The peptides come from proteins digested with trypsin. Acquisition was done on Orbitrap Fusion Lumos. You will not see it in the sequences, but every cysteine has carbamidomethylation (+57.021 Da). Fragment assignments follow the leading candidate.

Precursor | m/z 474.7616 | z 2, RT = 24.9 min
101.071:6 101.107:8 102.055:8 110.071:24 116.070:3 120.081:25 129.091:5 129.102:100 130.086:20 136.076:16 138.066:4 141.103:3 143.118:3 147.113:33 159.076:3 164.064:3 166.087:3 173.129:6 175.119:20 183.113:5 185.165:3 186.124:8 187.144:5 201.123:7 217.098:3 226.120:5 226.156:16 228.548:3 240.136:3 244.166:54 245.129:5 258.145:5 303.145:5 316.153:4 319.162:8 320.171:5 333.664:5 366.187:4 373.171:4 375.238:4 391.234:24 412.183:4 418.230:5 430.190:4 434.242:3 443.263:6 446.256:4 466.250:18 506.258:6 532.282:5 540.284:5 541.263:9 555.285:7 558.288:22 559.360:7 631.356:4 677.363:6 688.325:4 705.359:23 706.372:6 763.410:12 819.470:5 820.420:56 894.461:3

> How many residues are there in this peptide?
8 residues long.

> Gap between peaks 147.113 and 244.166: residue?
A gap of 97.053 fits proline (P), residue mass 97.053.

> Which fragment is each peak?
{"147.113": "y1", "244.166": "y2", "391.234": "y3", "506.258": "y4", "820.420": "y7", "258.145": "b2", "443.263": "b4", "558.288": "b5", "705.359": "b6", "129.102": "y1-H2O", "130.086": "y1-NH3", "226.156": "y2-H2O", "240.136": "b2-H2O", "540.284": "b5-H2O", "541.263": "b5-NH3", "688.325": "b6-NH3", "101.107": "a1", "677.363": "a6", "466.250": "parent-NH3^2", "186.124": "internal KG", "245.129": "internal FP", "430.190": "internal EKGD", "102.055": "immonium E", "120.081": "immonium F"}

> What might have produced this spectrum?
#1 KEKGDFPK: 0.99

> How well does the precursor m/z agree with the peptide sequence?
Computed m/z 474.7611, giving +1.1 ppm error.

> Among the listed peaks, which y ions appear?
y1, y2, y3, y4 and y7.

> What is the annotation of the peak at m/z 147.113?
What appears at m/z 147.113 is y1, namely the last residue (K), charge 1+.

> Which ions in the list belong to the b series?
b2, b4, b5 and b6.